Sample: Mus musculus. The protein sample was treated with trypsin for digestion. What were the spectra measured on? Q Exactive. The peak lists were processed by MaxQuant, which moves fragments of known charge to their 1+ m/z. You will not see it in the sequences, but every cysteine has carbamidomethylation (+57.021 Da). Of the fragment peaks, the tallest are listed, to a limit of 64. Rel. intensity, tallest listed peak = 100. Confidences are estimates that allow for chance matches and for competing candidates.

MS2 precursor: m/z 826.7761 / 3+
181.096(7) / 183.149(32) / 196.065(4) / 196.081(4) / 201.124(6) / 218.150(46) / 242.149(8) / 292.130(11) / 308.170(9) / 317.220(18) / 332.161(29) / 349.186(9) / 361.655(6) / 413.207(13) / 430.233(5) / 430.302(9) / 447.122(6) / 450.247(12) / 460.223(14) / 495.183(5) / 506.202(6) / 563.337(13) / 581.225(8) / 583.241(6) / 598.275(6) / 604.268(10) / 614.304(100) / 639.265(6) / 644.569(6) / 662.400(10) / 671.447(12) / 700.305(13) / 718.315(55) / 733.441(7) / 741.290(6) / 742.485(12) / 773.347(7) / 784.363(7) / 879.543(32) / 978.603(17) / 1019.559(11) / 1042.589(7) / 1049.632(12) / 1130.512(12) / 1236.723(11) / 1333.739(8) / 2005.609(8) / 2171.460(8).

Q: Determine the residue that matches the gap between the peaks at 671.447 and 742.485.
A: Between the peaks lies a gap of 71.038, matching alanine (A), for which the residue mass is 71.037.

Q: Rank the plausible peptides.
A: PAYQGSNPISDIWAVHALQIVAK
Posterior probability: 99%

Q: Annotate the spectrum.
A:
b_7: 718.32
y_2: 218.15
y_8: 879.54
b_3: 332.16
y_3: 317.22
y_9: 978.60
b_4: 460.22
b_7-H2O: 700.31
PISD internal: 413.21
b_11: 1130.51
HALQ internal: 450.25
y_10: 1049.63
y_6: 671.45
y_7: 742.49
YQ internal: 292.13
b_6: 604.27
AVH internal: 308.17
y_4: 430.30
LQ internal: 242.15
y_2-NH3: 201.12